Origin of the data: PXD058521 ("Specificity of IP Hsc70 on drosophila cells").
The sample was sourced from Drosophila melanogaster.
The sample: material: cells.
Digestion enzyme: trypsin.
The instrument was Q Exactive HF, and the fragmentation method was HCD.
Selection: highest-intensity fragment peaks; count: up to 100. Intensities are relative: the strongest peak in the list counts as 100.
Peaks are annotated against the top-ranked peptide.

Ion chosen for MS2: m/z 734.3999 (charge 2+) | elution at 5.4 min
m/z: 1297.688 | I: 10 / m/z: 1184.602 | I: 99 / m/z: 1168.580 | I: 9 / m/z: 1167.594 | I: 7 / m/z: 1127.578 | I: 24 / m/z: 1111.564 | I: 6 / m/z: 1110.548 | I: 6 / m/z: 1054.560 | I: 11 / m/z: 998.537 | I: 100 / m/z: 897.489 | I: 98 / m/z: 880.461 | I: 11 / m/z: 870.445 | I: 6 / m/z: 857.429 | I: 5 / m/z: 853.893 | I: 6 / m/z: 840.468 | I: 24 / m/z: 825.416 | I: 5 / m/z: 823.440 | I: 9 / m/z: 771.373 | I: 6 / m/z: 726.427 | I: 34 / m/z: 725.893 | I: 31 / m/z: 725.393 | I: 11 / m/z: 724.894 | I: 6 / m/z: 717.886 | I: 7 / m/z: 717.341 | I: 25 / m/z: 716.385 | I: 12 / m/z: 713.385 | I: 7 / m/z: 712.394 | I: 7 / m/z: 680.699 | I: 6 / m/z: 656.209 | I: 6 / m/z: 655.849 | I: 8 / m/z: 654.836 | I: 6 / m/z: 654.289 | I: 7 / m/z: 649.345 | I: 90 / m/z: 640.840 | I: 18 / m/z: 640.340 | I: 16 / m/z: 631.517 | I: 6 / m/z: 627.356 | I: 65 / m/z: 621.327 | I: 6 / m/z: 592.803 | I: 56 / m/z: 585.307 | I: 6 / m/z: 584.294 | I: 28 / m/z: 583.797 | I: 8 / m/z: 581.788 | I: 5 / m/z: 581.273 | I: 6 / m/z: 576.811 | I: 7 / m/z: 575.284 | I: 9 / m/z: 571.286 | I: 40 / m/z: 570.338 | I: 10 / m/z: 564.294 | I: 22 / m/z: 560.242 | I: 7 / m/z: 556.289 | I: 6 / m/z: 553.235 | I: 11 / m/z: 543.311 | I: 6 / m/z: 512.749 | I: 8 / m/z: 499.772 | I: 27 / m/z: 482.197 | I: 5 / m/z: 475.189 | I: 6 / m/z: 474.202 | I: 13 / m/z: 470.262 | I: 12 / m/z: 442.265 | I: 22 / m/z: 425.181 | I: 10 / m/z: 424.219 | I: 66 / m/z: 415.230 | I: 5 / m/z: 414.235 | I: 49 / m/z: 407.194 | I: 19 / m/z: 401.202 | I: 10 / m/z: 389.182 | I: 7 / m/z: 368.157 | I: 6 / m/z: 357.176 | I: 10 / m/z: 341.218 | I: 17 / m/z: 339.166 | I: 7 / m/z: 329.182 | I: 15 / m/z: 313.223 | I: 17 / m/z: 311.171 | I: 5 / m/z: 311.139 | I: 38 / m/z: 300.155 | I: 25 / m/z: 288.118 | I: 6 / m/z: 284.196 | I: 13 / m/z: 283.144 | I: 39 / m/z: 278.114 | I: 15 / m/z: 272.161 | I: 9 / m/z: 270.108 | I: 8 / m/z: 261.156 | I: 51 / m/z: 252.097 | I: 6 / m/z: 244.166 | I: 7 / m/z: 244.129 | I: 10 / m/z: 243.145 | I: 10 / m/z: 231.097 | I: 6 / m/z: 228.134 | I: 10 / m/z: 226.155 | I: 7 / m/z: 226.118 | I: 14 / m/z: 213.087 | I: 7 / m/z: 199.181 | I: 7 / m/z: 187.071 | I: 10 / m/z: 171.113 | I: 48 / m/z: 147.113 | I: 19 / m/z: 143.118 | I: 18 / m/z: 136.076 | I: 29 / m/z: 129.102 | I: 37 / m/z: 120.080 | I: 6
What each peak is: y1-H2O (129.102); a2 (143.118); y1 (147.113); b2 (171.113); GE internal (187.071); ET-H2O internal (213.087); y2-H2O (226.155); ET internal (231.097); y2 (244.166); GET-H2O internal (270.108); b3 (284.196); GET internal (288.118); IGE internal (300.155); a4 (313.223); b4 (341.218); IGET internal (401.202); y4 (414.235); a5 (442.265); b5 (470.262); y10^2 (499.772); y11^2 (564.294); y5 (570.338); y12-H2O^2 (583.797); y12-NH3^2 (584.294); y12^2 (592.803); y6 (627.356); y13-H2O^2 (640.340); y13-H2O^2 M+1 (640.840); y13^2 (649.345); prec-H2O^2 (725.393); y7 (726.427); y8 (840.468); y9 (897.489); y10 (998.537); b11 (1054.560); y11-NH3 (1110.548); y11 (1127.578); y12 (1184.602); y13 (1297.688)
Sequences that fit:
#1 GLIGETGNVGRP(ox)GPK [70%]